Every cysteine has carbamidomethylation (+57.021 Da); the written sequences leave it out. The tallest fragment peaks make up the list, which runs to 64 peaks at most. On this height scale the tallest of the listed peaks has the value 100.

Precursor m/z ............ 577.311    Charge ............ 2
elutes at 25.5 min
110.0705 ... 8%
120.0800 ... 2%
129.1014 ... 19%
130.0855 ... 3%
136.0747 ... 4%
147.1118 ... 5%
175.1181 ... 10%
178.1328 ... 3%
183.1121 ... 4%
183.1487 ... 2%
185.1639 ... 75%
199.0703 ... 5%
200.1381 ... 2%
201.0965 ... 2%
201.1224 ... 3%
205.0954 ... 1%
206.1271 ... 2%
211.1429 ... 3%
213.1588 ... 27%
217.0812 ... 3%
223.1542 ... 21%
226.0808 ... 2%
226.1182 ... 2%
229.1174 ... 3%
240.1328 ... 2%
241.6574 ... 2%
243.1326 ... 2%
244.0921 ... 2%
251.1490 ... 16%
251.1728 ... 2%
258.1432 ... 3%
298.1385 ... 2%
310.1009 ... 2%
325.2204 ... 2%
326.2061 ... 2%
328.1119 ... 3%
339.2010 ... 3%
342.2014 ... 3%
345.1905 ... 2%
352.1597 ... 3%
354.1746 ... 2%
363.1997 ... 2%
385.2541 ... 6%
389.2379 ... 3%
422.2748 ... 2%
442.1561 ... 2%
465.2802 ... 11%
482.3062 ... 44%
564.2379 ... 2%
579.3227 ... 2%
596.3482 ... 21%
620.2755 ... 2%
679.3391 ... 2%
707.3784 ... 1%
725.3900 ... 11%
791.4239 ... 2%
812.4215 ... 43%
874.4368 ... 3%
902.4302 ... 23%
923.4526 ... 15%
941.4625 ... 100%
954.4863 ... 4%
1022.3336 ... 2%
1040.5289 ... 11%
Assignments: y1 175.1181; y3 385.2541; y4 482.3062; y5 596.3482; y6 725.3900; y6^2 363.1997; y7 812.4215; y8 941.4625; y9 1040.5289; b2 213.1588; b3 342.2014; y4-17 465.2802; y5-17 579.3227; y6-18 707.3784; y8-18 923.4526; a2 185.1639; int PL-28 183.1487; int ES-18 199.0703; int VE-28 201.1224; int PL 211.1429; int ES 217.0812; int EN-18 226.0808; int VE 229.1174; int EN 244.0921
Ranking:
- LVESENPPLR	0.99
PTMs: none | Monoisotopic mass: 1152.6139 Da | Explained intensity: 71% | From protein: Short-chain dehydrogenase/reductase SDR (Fjoh_3292, A5FER5) | Organism: Flavobacterium johnsoniae | Observed mass: 1152.607 Da | Residues the ladder does not order: P8-L9

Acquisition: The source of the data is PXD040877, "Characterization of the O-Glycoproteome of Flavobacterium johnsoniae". The sample originates from Flavobacterium johnsoniae UW101. Proteolysis was carried out with trypsin. Note that the instrument was Orbitrap Fusion Lumos.